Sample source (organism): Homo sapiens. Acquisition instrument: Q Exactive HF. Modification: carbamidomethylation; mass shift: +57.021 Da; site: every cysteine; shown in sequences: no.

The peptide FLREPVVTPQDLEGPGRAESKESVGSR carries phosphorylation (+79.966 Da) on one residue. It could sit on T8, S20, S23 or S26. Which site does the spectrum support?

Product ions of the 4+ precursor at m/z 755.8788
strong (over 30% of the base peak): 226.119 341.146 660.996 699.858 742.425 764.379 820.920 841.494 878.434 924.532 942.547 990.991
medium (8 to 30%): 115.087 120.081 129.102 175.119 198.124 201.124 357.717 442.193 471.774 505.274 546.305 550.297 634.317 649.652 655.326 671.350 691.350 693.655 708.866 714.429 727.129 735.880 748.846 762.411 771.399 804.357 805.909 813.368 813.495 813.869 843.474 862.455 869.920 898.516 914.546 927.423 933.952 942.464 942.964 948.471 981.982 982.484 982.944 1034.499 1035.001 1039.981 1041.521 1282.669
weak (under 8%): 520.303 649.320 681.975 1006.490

The site that agrees with y5 at 505.274 and y7 at 762.411 is S20 and not S23. ion(s): y5 at 505.274 and y7 at 762.411 | fits: S20 | does not fit: S26. Supporting ion data: y19+++ at 693.655, y14++ at 748.846 and b8 at 942.547. Fit: S20, not T8. The position is S20, as in FLREPVVTPQDLEGPGRAES(+79.97)KESVGSR.

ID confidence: 99%
Annotation:
- immonium F, 120.081
- y1, 175.119
- int. PQ-CO, 198.124
- int. VT, 201.124
- int. PQ, 226.119
- int. PQD, 341.146
- int. TPQD, 442.193
- b8++, 471.774
- y5, 505.274
- b9++, 520.303
- b4, 546.305
- y6, 634.317
- y13-H3PO4++, 671.350
- y19+++, 693.655
- y14-H3PO4++, 699.858
- a6, 714.429
- b6, 742.425
- y14++, 748.846
- y7, 762.411
- y15-H3PO4++, 764.379
- y15-H2O++, 804.357
- y15++, 813.368
- a7, 813.495
- y15++ isotope, 813.869
- y16-H3PO4++, 820.920
- b7, 841.494
- y17-H3PO4++, 878.434
- a8, 914.546
- b8-H2O, 924.532
- y17++, 927.423
- y18-H3PO4++, 942.464
- b8, 942.547
- y18-H3PO4++ isotope, 942.964
- y18-NH3++, 982.944
- y19-H3PO4++, 990.991
- y19++, 1039.981
- y20-H3PO4++, 1041.521
- b11, 1282.669